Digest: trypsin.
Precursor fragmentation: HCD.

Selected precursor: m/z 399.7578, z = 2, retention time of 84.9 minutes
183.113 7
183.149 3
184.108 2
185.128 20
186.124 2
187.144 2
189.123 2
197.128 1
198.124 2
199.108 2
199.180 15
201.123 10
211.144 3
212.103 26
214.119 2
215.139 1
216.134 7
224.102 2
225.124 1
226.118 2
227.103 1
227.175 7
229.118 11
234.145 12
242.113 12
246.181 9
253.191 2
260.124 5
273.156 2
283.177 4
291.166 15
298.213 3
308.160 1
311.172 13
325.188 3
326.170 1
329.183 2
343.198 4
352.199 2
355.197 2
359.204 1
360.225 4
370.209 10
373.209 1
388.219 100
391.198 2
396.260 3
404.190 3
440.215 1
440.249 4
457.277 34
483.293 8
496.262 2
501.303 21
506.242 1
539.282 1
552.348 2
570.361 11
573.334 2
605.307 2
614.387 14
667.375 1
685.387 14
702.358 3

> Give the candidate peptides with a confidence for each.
{"ALILPGSK": 0.99}

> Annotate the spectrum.
234.15  y2+
291.17  y3+
388.22  y4+
501.30  y5+
614.39  y6+
185.13  b2+
298.21  b3+
216.13  y2-H2O+
273.16  y3-H2O+
370.21  y4-H2O+
483.29  y5-H2O+
183.15  int LP-CO
199.18  int LI-CO
211.14  int LP
224.10  int PGS-H2O
227.18  int LI
242.11  int PGS
355.20  int LPGS
Apparently also in the isolation window: IDLPNVK (2+), giving b2+ 229.12, y2+ 246.18, y3+ 360.23, y4+ 457.28, y5+ 570.36, y6+ 685.39